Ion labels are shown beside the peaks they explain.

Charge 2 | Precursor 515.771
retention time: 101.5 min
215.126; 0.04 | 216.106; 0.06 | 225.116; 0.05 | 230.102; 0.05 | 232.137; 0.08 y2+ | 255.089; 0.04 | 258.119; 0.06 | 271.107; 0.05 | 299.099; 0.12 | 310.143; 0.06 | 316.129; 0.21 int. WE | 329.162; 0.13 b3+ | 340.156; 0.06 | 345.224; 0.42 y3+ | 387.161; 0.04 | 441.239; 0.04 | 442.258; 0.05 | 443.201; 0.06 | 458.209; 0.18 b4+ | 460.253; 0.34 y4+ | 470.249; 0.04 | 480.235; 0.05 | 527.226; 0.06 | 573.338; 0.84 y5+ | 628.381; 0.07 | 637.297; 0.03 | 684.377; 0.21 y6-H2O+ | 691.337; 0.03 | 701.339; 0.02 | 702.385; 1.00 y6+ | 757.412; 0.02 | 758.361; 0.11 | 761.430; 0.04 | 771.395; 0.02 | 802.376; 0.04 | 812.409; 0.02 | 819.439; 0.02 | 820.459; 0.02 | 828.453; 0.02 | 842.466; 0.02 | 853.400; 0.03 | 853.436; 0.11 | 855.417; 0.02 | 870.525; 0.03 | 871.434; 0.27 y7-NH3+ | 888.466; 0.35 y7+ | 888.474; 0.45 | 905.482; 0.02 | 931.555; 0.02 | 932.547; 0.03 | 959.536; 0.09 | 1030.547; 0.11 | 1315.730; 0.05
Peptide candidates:
  AAWEIDLGR | confident, 99%
Formula: C46H71N13O14 | Calculated monoisotopic mass: 1029.5243 Da | Intensity explained: 63% | Protein match: Medium-chain specific acyl-CoA dehydrogenase, mitochondrial (acadm.L, Q6DEB8) | Residues: 342-350

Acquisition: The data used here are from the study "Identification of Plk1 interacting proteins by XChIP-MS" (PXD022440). The sample was obtained from Xenopus laevis. Sample conditions: material: chromatin immunoprecipitate from sperm nuclei replicated in egg extract; extract: formaldehyde cross-linked chromatin immunoprecipitation, in-gel tryptic digest. The protein sample was treated with trypsin for digestion. MS instrument: TripleTOF 4600.